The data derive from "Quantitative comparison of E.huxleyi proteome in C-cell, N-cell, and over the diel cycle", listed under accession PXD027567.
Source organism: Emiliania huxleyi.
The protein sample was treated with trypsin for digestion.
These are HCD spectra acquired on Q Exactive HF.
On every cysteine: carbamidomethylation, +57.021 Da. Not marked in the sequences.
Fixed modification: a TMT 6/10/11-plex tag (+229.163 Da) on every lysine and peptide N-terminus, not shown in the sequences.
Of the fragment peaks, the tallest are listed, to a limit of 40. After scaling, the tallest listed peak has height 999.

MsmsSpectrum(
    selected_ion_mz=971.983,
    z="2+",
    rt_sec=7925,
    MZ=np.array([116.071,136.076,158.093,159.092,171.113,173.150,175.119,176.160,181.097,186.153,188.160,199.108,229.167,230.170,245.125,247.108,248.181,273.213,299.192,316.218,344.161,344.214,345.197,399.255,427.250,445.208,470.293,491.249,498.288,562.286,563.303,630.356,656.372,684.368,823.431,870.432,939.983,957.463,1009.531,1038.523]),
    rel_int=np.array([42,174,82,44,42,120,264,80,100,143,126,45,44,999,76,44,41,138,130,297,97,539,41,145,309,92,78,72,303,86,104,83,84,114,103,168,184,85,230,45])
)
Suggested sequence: NM[Oxidation]AWADSVPTYTVSR
How sure: 0.90
Other candidates: none close
Calculated monoisotopic mass: 1941.9458 Da
Bond coverage: 6 of 14
Source protein: Dihydrolipoamide acetyltransferase component of pyruvate dehydrogenase complex (EMIHUDRAFT_448908, R1DWX5)
Taxon: Emiliania huxleyi
Identified fragments: 230.17 -> intact tag, 344.21 -> b_1, 427.25 -> b_2-CH4SO, 498.29 -> b_3-CH4SO, 316.22 -> a_1, 175.12 -> y_1, 1009.53 -> y_9, 939.98 -> precursor-CH4SO^2, 136.08 -> imm(Y), 870.43 -> b_6-CH4SO, 684.37 -> b_4-CH4SO, 823.43 -> y_7, 562.29 -> b_3, 957.46 -> b_7-CH4SO, 158.09 -> y_1-NH3, 245.13 -> y_2-NH3, 491.25 -> b_2, 159.09 -> imm(W)